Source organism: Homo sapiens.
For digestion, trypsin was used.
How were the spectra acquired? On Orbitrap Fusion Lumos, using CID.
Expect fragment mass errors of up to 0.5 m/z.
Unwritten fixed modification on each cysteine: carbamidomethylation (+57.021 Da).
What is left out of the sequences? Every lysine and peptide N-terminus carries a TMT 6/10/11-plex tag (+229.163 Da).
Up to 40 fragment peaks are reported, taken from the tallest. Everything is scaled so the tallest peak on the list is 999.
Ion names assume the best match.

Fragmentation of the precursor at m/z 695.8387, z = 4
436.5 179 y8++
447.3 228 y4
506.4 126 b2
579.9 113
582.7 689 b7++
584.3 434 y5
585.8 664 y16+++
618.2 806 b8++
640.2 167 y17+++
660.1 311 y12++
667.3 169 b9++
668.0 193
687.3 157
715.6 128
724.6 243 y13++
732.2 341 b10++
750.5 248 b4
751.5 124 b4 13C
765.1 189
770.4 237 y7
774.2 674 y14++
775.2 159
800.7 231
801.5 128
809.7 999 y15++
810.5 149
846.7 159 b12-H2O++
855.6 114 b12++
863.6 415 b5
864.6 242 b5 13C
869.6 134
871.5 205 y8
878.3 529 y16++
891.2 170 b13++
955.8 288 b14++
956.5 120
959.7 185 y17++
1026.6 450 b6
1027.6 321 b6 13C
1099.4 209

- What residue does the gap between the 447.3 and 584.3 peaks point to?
  The gap equals 137.0 and corresponds to histidine (H), which has a residue mass of 137.1.

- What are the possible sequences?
  1. LYPFIYHAVESCAETADHSGQR	0.99

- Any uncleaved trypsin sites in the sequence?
  No, none.

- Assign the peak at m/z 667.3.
  At m/z 667.3 the ion is b9++, which denotes the first 9 residues (LYPFIYHAV), charge 2+.